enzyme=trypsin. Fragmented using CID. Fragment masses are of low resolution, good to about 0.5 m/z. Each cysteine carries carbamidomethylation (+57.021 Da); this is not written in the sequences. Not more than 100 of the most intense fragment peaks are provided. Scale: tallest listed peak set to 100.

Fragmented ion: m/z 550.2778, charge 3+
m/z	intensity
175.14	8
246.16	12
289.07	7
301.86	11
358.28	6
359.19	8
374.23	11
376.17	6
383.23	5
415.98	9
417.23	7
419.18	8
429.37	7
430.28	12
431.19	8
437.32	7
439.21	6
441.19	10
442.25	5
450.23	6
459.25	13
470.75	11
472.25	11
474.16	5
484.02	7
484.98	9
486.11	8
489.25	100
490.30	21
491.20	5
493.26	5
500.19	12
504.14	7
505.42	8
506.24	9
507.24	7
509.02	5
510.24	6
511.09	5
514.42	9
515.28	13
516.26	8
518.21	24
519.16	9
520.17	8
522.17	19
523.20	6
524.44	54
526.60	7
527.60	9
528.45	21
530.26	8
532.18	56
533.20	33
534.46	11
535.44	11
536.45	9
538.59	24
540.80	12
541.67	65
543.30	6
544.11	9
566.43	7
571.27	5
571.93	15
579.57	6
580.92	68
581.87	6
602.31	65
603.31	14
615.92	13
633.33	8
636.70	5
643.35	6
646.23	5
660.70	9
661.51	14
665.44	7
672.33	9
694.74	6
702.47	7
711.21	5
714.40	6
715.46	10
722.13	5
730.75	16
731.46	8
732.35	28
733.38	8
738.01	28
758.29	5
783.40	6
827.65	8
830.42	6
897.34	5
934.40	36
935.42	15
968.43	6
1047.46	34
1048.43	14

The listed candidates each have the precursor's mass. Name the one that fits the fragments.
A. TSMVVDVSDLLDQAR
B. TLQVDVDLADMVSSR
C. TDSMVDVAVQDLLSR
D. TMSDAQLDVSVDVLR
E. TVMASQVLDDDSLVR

A: TSMVVDVSDLLDQAR. The b and y ions that match come to 22 for A, 5 for B, 7 for C, 5 for D and 5 for E.

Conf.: 99%
Peak labels: y1 +R (175.14), y2 +A (246.16), y3 +Q (374.23), y4 +D (489.25), y5 +L (602.31), y5++ (301.86), y6 +L (715.46), y7 +D (830.42), y7++ (415.98), y8++ +S (459.25), y10++ +DV (566.43), y11++ +V (615.92), y12++ +V (665.44), y13++ +M (730.75), b4 (419.18), b5 +V (518.21), b6 +D (633.33), b7 +V (732.35), b9 +SD (934.40), b10 +L (1047.46), b10++ (524.44), b11++ +L (580.92), b13++ +DQ (702.47), b14++ +A (738.01), b10-H2O++ (515.28), b11-H2O++ (571.93), b5 isotope (519.16), y5 isotope (603.31), b7 isotope (733.38), b9 isotope (935.42), b10 isotope (1048.43)